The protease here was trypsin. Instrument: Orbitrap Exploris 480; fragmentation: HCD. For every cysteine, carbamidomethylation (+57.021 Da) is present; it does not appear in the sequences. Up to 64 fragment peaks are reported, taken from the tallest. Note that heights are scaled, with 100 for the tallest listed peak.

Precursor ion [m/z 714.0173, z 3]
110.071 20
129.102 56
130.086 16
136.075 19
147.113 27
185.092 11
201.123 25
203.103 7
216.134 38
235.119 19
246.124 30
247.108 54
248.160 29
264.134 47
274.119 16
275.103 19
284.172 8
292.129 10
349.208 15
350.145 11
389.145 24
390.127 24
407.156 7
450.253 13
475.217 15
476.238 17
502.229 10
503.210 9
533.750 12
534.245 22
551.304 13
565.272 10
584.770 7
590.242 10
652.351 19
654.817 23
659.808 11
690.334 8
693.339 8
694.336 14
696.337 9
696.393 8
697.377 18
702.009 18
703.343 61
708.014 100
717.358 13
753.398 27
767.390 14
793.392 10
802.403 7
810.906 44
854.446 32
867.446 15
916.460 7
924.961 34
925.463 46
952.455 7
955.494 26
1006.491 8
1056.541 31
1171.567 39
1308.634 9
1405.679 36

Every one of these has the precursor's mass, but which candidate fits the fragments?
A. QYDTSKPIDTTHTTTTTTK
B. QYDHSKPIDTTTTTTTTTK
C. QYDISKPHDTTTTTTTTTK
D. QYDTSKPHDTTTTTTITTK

Option C. Ion matches (b and y): 13 for A, 17 for B, 22 for C and 8 for D.

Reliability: secure
What each peak is: 708.014 [precursor-H2O+++] | 703.343 [y13++] | 129.102 [y1-H2O] | 264.134 [a2] | 925.463 [y17++ isotope] | 810.906 [y15++] | 1171.567 [y11] | 216.134 [SK internal] | 1405.679 [y13] | 924.961 [y17++] | 854.446 [y8] | 1056.541 [y10] | 248.160 [y2] | 753.398 [y7] | 147.113 [y1] | 955.494 [y9] | 201.123 [IS internal] | 390.127 [b3-NH3] | 389.145 [b3-H2O] | 654.817 [y12++] | 534.245 [b9-NH3++] | 110.071 [Imm-H] | 136.075 [Imm-Y] | 652.351 [y6] | 235.119 [PH internal] | 275.103 [b2-NH3] | 476.238 [b8-H2O++] | 274.119 [b2-H2O] | 130.086 [y1-NH3] | 349.208 [y3] | 867.446 [y16++] | 767.390 [y14++] | 551.304 [y5] | 717.358 [b6-H2O] | 450.253 [y4] | 533.750 [b9-H2O++] | 350.145 [PHD internal] | 185.092 [TT-H2O internal] | 292.129 [b2] | 590.242 [b5-NH3] | 502.229 [b4-H2O] | 503.210 [b4-NH3] | 1308.634 [y12] | 1006.491 [y18++] | 584.770 [b10-NH3++] | 407.156 [b3] | 203.103 [TT internal] | 952.455 [b8-NH3]